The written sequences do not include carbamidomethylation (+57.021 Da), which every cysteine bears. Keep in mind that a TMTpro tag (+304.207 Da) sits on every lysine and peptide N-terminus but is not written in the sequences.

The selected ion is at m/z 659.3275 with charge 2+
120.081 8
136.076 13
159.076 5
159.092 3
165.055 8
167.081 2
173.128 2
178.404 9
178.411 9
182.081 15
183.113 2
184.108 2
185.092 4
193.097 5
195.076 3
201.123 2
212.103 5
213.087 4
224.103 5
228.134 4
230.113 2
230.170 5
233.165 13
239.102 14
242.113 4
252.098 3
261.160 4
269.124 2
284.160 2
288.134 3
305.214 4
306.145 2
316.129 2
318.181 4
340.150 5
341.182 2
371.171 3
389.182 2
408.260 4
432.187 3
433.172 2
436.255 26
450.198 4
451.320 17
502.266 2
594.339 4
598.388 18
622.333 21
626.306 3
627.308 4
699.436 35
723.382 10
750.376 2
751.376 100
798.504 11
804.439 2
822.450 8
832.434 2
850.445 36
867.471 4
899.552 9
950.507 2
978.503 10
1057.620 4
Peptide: MWEVQTGY 99%
Calculated mass: 1316.6396 Da; Mass error: +0.7 ppm; Explained intensity: 57%; Cleavages seen: 7 of 7; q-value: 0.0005; Protein: Platelet-activating factor acetylhydrolase IB subunit beta (PAFAH1B1, P43034); Residues: 218-225; Species: Homo sapiens; Measured neutral mass: 1316.640 Da; Cleavage: one end was not made by the enzyme
Ion assignments: y1+ 182.081, y2+ 239.102, y3+ 340.150, b1+ 436.255, b2+ 622.333, b3+ 751.376, b4+ 850.445, b5+ 978.503, y4-H2O+ 450.198, b4-H2O+ 832.434, a1+ 408.260, a2+ 594.339, a3+ 723.382, a4+ 822.450, a5+ 950.507, internal-TG 159.076, internal-QT-H2O 212.103, internal-VQ 228.134, internal-QT 230.113, internal-WE-CO 288.134, internal-WE 316.129, Y immonium 136.076, W immonium 159.092, intact tag 305.214

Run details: Sample source (organism): Homo sapiens. Digestion of the proteins employed trypsin. Instrument: Orbitrap Fusion Lumos (fragmentation by HCD).